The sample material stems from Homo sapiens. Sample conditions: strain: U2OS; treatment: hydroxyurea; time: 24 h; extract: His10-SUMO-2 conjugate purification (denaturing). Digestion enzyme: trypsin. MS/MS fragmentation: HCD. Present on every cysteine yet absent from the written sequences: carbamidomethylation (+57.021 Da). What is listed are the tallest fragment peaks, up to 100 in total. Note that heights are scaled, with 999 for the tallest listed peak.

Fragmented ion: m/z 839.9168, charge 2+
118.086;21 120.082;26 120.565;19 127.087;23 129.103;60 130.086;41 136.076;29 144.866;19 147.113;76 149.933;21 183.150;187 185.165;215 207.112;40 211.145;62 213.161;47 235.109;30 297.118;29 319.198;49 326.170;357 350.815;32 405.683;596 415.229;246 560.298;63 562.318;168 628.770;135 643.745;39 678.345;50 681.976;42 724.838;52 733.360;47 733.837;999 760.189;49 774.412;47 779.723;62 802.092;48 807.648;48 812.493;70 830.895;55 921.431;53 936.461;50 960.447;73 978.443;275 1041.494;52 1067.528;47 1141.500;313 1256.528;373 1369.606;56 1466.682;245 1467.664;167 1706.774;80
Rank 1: LVPLDYGEDDKN(+0.98)ATK
Confidence: firm
PTMs: deamidation on N12
Formula: C73H115N17O28
Theoretical neutral mass: 1677.8097 Da
Mass error: +5.5 ppm
Matched intensity: 64%
Bond coverage: 9 of 14
Protein's organism: Homo sapiens
Order not shown by the fragments: L1-V2, E8-D10, K11-N12, A13-T14
Peak identities:
129.103 y1-H2O
130.086 y1-NH3
136.076 immonium Y
147.113 y1
183.150 PL-CO internal
185.165 a2
211.145 PL internal
213.161 b2
319.198 y3
326.170 PLD internal
562.318 y5
628.770 y11++
724.838 y13-H2O++
733.837 y13++
830.895 precursor-H2O++
921.431 y8
978.443 y9
1141.500 y10
1256.528 y11
1369.606 y12
1466.682 y13